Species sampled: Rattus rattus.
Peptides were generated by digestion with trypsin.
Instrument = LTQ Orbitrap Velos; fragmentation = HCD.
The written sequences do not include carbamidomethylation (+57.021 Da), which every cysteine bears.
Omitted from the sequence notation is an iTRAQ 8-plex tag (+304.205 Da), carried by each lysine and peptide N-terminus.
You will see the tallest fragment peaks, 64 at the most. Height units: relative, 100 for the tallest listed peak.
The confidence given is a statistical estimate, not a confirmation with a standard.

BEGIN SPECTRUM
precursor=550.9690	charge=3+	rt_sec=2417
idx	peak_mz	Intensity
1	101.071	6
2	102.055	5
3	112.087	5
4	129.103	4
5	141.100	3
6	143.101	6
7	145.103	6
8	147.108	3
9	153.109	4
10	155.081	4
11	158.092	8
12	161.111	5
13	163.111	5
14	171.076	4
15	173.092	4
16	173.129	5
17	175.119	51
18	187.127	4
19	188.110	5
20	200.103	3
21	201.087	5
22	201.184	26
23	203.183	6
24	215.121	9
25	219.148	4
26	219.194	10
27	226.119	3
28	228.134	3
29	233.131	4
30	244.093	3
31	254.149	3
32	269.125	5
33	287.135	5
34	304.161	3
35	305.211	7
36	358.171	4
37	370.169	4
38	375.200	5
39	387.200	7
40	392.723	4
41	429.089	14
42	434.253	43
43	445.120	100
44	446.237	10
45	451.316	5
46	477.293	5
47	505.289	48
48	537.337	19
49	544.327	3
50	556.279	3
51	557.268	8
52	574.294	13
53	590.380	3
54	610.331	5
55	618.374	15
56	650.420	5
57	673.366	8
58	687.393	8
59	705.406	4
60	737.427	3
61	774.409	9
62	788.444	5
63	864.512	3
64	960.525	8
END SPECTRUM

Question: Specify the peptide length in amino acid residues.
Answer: The peptide has 13 residues.

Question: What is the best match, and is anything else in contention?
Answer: EALSTATVQAAER - almost certain

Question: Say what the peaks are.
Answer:
- y1, 175.119
- y2, 304.161
- y3, 375.200
- y4, 446.237
- y5, 574.294
- y6, 673.366
- y7, 774.409
- b1, 434.253
- b2, 505.289
- b3, 618.374
- b4, 705.406
- y1-NH3, 158.092
- y2-NH3, 287.135
- y3-NH3, 358.171
- y5-H2O, 556.279
- y5-NH3, 557.268
- b4-H2O, 687.393
- b5-H2O, 788.444
- b7-H2O, 960.525
- a2, 477.293
- a3, 590.380
- internal TA-H2O, 155.081
- internal TA, 173.092
- internal QA, 200.103
- internal AE, 201.087
- internal VQ, 228.134
- Imm-Q, 101.071
- Imm-E, 102.055
- Imm-R-NH3, 112.087
- cleaved tag, 305.211

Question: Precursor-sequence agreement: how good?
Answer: Compared with the calculated m/z (550.9703), the error amounts to -2.4 ppm.

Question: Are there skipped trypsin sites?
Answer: Missed cleavages: none.